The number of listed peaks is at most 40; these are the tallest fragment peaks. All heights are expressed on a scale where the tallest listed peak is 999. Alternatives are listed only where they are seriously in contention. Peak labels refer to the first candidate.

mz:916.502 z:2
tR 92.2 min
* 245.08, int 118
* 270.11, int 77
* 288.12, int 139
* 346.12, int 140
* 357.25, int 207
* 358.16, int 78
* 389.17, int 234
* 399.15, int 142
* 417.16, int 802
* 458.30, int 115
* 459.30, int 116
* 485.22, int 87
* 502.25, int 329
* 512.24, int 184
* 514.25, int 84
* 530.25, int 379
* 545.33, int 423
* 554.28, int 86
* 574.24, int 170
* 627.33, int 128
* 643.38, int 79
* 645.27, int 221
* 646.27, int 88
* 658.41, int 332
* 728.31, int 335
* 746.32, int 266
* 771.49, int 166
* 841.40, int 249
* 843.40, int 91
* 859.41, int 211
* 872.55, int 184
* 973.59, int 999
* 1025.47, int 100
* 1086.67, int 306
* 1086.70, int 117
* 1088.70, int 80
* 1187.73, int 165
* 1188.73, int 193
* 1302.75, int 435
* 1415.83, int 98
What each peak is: 357.25 y3, 458.30 y4, 545.33 y5, 658.41 y6, 771.49 y7, 872.55 y8, 973.59 y9, 1086.67 y10, 1187.73 y11, 1302.75 y12, 1415.83 y13, 288.12 b3, 417.16 b4, 530.25 b5, 645.27 b6, 746.32 b7, 859.41 b8, 270.11 b3-H2O, 399.15 b4-H2O, 512.24 b5-H2O, 728.31 b7-H2O, 841.40 b8-H2O, 389.17 a4, 502.25 a5, 245.08 internal DE, 346.12 internal TDE, 358.16 internal DEI, 1188.73 y11+i
Candidate: ATDEIDTITTILSTPLK [0.99]
PTMs: none
Explained intensity: 86%
Cleavages seen: 12 of 16
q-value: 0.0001
Measured neutral mass: 1830.989 Da
Order taken from the database: A1-D3, P15-K17

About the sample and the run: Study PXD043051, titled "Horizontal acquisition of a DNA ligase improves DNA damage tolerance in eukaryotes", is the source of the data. Sample organism: Adineta vaga. Sample details: material: whole animal soluble protein extract. Protease used: trypsin. MS used: timsTOF Pro.